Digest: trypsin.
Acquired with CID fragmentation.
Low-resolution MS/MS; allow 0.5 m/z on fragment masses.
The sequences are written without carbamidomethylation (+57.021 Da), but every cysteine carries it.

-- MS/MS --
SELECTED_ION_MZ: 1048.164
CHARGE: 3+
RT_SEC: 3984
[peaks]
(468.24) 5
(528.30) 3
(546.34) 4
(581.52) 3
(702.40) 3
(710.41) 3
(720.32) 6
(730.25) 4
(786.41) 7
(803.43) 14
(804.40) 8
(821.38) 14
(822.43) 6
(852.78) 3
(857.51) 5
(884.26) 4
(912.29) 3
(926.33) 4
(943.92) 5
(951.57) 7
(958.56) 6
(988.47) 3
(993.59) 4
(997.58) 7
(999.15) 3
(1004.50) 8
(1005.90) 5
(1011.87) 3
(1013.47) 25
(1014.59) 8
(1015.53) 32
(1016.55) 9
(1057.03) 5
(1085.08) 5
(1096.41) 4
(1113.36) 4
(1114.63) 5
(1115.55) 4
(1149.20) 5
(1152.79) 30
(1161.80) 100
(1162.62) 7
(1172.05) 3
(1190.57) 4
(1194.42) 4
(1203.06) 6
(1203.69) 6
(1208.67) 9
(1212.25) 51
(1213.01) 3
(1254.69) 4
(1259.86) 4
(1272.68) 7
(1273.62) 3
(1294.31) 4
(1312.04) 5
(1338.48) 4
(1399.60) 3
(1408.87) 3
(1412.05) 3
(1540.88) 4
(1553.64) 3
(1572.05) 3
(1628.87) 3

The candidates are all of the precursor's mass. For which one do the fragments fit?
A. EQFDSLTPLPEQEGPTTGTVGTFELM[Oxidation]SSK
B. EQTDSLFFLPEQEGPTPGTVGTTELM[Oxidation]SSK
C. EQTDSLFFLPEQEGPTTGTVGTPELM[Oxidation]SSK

A, sequence EQFDSLTPLPEQEGPTTGTVGTFELM[Oxidation]SSK.

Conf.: very high, 99%
Labelled peaks:
mz,ion
468.24,y4+
702.40,b6-H2O+
710.41,y6+
720.32,b6+
803.43,b7-H2O+
821.38,b7+
822.43,b7+ iso1
857.51,y7+
958.56,y8+
997.58,y9-H2O+
1013.47,b9-H2O+
1015.53,y9+
1016.55,y9+ iso1
1114.63,y10+
1152.79,y22-H2O++
1161.80,y22++
1212.25,y23++
1254.69,y12-H2O+
1272.68,y12+
1273.62,y12+ iso1
1628.87,y16+